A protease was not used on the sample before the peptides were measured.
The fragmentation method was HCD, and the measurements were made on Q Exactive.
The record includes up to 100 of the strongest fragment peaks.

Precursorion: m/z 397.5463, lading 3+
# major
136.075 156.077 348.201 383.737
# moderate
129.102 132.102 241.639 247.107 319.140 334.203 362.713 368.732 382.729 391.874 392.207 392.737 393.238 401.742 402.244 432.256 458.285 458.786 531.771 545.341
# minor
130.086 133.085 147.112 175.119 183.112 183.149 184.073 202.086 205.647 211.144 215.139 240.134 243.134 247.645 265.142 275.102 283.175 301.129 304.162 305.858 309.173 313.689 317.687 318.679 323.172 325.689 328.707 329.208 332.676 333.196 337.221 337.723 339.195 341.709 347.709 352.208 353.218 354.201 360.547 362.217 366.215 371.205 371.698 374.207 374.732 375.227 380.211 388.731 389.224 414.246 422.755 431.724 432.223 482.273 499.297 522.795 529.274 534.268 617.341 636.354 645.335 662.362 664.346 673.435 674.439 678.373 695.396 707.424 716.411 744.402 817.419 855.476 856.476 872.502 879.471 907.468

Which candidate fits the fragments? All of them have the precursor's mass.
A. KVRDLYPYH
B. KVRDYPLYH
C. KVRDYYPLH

Which one? B, KVRDYPLYH.

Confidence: high
Annotated peaks: 136.08: imm. Y | 156.08: y1+ | 211.14: b2-NH3+ | 241.64: b4-NH3++ | 265.14: y4++ | 301.13: y2-H2O+ | 319.14: y2+ | 323.17: b5-NH3++ | 371.21: b6-H2O++ | 371.70: b6-NH3++ | 374.21: internal YPL | 380.21: b6++ | 391.87: p-NH3+++ | 392.21: p-NH3+++ M+1 | 432.22: y3+ | 482.27: b4-NH3+ | 499.30: b4+ | 529.27: y4+ | 531.77: y8++ | 534.27: internal VRDY | 645.34: b5-NH3+ | 662.36: b5+ | 855.48: b7-NH3+ | 872.50: b7+